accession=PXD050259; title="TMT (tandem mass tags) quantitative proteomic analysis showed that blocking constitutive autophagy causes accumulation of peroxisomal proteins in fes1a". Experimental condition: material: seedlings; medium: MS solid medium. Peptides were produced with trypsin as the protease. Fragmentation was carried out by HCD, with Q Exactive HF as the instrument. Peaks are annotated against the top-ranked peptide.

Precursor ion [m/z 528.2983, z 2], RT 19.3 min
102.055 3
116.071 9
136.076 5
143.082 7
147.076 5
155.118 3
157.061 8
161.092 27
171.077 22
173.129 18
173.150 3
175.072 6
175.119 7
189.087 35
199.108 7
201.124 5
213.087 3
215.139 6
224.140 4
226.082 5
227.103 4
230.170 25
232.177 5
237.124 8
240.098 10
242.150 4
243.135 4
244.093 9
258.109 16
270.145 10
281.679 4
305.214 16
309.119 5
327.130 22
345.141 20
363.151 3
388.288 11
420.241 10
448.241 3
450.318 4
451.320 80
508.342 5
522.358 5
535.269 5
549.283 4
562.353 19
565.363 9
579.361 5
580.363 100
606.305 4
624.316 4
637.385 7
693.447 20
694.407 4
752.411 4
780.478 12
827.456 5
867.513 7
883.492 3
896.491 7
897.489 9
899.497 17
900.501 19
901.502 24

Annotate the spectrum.
102.055 → Imm-E
147.076 → internal-SS-28
157.061 → internal-SS-18
161.092 → a2
171.077 → b2-18
173.129 → internal-SI-28
175.072 → internal-SS
189.087 → b2
201.124 → internal-SI
215.139 → internal-IE-28
243.135 → internal-IE
258.109 → b3-18
305.214 → cleaved tag
345.141 → b4-18
363.151 → b4
451.320 → y1
562.353 → y2-18
580.363 → y2
693.447 → y3
780.478 → y4
867.513 → y5

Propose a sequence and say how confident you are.
TSSSIEK(tmtpro)
Assignment confidence: very strong

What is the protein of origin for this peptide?
Actin-8 (ACT8, Q96293), residues 234 to 240; number of other genes with the same peptide: 4.

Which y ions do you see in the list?
y1, y2, y3, y4 and y5.

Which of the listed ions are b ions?
b2 and b4.

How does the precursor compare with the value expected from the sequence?
We calculate m/z 528.2988, so the error is -1.0 ppm.